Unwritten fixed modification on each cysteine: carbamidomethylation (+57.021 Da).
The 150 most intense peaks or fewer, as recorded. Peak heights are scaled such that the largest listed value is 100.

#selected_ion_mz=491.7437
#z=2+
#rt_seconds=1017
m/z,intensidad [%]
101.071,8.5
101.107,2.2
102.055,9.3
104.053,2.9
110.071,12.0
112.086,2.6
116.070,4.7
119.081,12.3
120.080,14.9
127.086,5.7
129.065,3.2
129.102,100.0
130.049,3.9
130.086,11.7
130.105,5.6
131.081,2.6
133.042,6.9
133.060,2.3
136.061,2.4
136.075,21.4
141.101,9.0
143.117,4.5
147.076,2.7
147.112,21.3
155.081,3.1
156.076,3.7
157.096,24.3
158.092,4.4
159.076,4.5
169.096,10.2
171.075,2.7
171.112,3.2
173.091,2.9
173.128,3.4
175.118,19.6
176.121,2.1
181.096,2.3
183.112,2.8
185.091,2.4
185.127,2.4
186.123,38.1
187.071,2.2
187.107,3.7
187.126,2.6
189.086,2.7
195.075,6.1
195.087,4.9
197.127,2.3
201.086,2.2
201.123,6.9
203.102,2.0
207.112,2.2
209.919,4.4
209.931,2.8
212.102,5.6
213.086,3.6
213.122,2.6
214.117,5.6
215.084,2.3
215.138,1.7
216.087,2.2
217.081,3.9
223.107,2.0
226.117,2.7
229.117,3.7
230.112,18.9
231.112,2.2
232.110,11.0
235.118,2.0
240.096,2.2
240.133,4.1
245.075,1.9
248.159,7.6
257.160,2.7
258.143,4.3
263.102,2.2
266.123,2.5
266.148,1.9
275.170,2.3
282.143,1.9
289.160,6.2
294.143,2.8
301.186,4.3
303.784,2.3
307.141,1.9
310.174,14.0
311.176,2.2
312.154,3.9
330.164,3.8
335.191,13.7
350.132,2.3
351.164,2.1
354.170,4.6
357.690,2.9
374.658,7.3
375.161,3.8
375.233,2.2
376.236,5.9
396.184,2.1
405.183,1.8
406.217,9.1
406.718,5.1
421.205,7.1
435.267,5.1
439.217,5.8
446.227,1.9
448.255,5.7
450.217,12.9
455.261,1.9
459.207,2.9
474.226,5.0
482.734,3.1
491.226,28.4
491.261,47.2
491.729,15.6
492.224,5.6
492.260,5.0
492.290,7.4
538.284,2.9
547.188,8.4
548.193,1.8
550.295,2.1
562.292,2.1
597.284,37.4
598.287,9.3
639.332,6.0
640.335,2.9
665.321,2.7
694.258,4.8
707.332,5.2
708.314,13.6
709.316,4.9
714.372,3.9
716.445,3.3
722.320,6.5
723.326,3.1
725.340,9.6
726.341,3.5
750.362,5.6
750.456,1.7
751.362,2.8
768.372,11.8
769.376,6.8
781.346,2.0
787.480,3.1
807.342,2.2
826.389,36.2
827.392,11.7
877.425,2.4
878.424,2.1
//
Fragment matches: 129.102 (a2), 597.284 (y5), 826.389 (y7), 157.096 (b2), 147.112 (y1), 230.112 (internal TQ), 120.080 (imm F), 335.191 (y3), 708.314 (y6-NH3), 450.217 (y4), 130.086 (y1-NH3), 827.392 (y7 isotope), 725.340 (y6), 598.287 (y5 isotope), 101.071 (imm Q), 248.159 (y2), 201.123 (internal VT), 130.105 (a2 isotope), 212.102 (internal TQ-H2O), 707.332 (y6-H2O), 709.316 (y6-NH3 isotope), 354.170 (y6-H2O++), 258.143 (b3), 240.133 (b3-H2O), 726.341 (y6 isotope), 173.128 (internal VT-CO), 482.734 (prec-H2O++), 183.112 (internal VT-H2O), 189.086 (internal ST), 171.075 (internal ST-H2O), 350.132 (internal FDS), 101.107 (imm K), 263.102 (internal FD), 405.183 (y7-NH3++)
Best match: GVTQFDSTK
Probability: 99%
PTMs: none
Monoisotopic mass: 981.4767 Da
Precursor mass error: -3.9 ppm
Intensity explained: 40%
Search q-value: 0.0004
Residues the ladder does not order: G1-V2

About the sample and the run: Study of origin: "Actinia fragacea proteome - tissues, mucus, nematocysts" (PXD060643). Material from Actinia fragacea was analysed. Sample details: extract: SDT buffer protein extract, trypsin digest. Peptides were produced with trypsin as the protease. Spectra from Q Exactive HF, fragmentation method HCD.